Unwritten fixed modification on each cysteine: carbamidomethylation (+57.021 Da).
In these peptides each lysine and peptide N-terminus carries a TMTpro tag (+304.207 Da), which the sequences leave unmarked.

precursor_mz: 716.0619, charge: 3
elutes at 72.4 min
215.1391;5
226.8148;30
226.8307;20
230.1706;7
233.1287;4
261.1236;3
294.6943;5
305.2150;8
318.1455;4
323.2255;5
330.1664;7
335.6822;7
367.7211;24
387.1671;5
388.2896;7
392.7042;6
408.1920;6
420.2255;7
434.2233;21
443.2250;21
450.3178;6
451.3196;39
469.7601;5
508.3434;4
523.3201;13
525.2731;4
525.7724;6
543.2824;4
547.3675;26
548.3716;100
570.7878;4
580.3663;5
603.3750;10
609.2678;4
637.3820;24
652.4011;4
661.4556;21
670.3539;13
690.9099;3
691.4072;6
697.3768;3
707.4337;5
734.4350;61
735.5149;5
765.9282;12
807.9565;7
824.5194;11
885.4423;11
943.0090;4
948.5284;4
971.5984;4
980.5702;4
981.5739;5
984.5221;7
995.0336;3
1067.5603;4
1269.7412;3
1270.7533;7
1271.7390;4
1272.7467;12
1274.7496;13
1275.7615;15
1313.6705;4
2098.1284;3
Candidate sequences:
  FAM[Oxidation]NTVTLDVPGEK: 0.99
PTMs: oxidation on M3 | Formula: C83[13C]14H158N18[15N]4O29S | Backbone bonds with an ion: 9 of 13 | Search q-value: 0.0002 | Protein match: Uncharacterized protein (Bd0498, Q6MQH0) | Location: 372-385 | Organism: Bdellovibrio bacteriovorus | Measured neutral mass: 2145.164 Da | Stretches of unproven order: F1-A2, N4-T5, V6-L8
Peak identities:
305.2150,cleaved tag
330.1664,TLD internal
367.7211,y4++
451.3196,y1
523.3201,b2
580.3663,y2
637.3820,y3
670.3539,b3
734.4350,y4
885.4423,b5
948.5284,y6
1313.6705,b9

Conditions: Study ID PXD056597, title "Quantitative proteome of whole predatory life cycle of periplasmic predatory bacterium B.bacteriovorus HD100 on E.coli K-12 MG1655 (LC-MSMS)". In terms of species, the sample is from Bdellovibrio bacteriovorus HD100. Sample details: strain: HD100 and K-12 MG1655; material: cell pellet; genotype: wild type; medium: Ca/HEPES buffer. Digested with trypsin. Mass spectrometer used: Orbitrap Fusion Lumos.